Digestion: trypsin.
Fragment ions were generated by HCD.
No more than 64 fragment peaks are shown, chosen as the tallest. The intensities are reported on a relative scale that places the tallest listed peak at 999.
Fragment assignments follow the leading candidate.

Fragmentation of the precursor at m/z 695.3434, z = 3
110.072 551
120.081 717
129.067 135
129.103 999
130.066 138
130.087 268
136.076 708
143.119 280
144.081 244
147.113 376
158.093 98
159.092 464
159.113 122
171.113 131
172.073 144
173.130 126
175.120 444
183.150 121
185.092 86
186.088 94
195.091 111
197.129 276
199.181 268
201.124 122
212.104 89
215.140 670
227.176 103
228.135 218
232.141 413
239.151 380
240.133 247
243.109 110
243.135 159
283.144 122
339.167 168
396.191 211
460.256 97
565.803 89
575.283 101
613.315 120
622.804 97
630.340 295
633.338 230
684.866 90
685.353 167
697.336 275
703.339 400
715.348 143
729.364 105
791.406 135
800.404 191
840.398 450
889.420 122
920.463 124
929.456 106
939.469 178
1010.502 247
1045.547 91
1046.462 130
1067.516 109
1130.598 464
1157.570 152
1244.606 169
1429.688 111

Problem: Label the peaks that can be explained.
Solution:
120.081 → imm. F
215.140 → a2
110.072 → imm. H
840.398 → y7
175.120 → y1
232.141 → y2
703.339 → y6
1010.502 → y9
396.191 → b4-H2O
800.404 → y15^2
939.469 → y8
339.167 → b3-H2O
243.135 → b2
1157.570 → y10
715.348 → y13^2
791.406 → y15-H2O^2
1429.688 → y13
243.109 → internal NGA
575.283 → y5
158.093 → y1-NH3
460.256 → y4
622.804 → y11^2
186.088 → internal GAG

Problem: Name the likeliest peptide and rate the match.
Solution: EINGAGINASFAVHQDIDGR
P(correct): 99%

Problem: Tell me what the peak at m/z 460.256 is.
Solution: m/z 460.256, ion y4, the last 4 residues (IDGR), charge 1+.